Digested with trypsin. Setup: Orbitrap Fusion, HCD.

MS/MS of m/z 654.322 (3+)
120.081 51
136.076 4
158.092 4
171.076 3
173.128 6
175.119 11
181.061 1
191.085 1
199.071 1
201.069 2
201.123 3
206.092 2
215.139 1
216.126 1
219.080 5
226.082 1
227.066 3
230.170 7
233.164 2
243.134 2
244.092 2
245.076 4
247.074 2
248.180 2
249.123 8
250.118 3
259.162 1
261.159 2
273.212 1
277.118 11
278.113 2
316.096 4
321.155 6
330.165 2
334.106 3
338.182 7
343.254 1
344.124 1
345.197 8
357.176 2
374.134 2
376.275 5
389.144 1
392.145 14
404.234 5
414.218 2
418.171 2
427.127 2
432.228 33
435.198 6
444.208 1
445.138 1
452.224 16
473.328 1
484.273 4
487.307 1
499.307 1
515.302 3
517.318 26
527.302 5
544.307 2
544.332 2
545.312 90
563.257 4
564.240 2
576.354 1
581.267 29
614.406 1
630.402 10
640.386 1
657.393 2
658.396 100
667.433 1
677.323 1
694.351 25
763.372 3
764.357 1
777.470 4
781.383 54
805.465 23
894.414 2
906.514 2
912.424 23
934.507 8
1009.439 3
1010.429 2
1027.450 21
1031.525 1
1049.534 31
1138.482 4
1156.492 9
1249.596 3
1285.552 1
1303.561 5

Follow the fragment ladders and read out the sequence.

The neutral mass is 1959.944 Da for the 3+ precursor at m/z 654.322.

Reading from the C-terminal end, the y series starts at water plus a proton (19.018):
y1 175.119: +156.101 = R
y2 338.182: +163.063 = Y
y3 452.224: +114.042 = N
y4 581.267: +129.043 = E
y5 694.351: +113.084 = L/I
y6 781.383: +87.032 = S
y7 912.424: +131.041 = M
y8 1027.450: +115.026 = D
y9 1156.492: +129.042 = E
y10 1303.561: +147.069 = F
Between the last y ion and the whole peptide (MH+): 657.39 = a gap that this step does not resolve

Reading the b ions from the N-terminus, with a proton (1.007) as the start:
b1 345.197: +344.190 = D with the terminal +229.16
b2 432.228: +87.031 = S
b3 545.312: +113.084 = L/I
b4 658.396: +113.084 = L/I
b5 805.465: +147.069 = F
b6 934.507: +129.042 = E
b7 1049.534: +115.027 = D

Match = (tmt)-DSIIFEDMSLENYR, mass (calc.) = 1959.945 Da. Caveat: nothing in these steps tells L from I.

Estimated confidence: almost certain
Labelled peaks:
120.08	imm F
136.08	imm Y
158.09	y(1)-NH3+
173.13	internal-SI-CO
175.12	y(1)+
191.09	internal-MS-CO
201.07	internal-MS-H2O
201.12	internal-SI
215.14	internal-LE-CO
219.08	internal-MS
226.08	internal-EN-H2O
227.07	internal-ED-H2O
230.17	tag ion
233.16	internal-IF-CO
243.13	internal-LE
244.09	internal-EN
245.08	internal-ED
247.07	internal-DM
249.12	internal-FE-CO
250.12	internal-NY-CO
261.16	internal-IF
277.12	internal-FE
278.11	internal-NY
316.10	internal-DMS-H2O
321.16	y(2)-NH3+
330.17	internal-SLE
334.11	internal-DMS
338.18	y(2)+
345.20	b(1)+
357.18	internal-LEN
374.13	internal-FED-H2O
392.15	internal-FED
404.23	a(2)+
414.22	b(2)-H2O+
432.23	b(2)+
435.20	y(3)-NH3+
444.21	internal-SLEN
452.22	y(3)+
517.32	a(3)+
527.30	b(3)-H2O+
545.31	b(3)+
563.26	y(4)-H2O+
564.24	y(4)-NH3+
581.27	y(4)+
630.40	a(4)+
640.39	b(4)-H2O+
658.40	b(4)+
677.32	y(5)-NH3+
694.35	y(5)+
763.37	y(6)-H2O+
764.36	y(6)-NH3+
777.47	a(5)+
781.38	y(6)+
805.47	b(5)+
894.41	y(7)-H2O+
906.51	a(6)+
912.42	y(7)+
934.51	b(6)+
1009.44	y(8)-H2O+
1010.43	y(8)-NH3+
1027.45	y(8)+
1031.53	b(7)-H2O+
1049.53	b(7)+
1138.48	y(9)-H2O+
1156.49	y(9)+
1249.60	b(9)-H2O+
1285.55	y(10)-H2O+
1303.56	y(10)+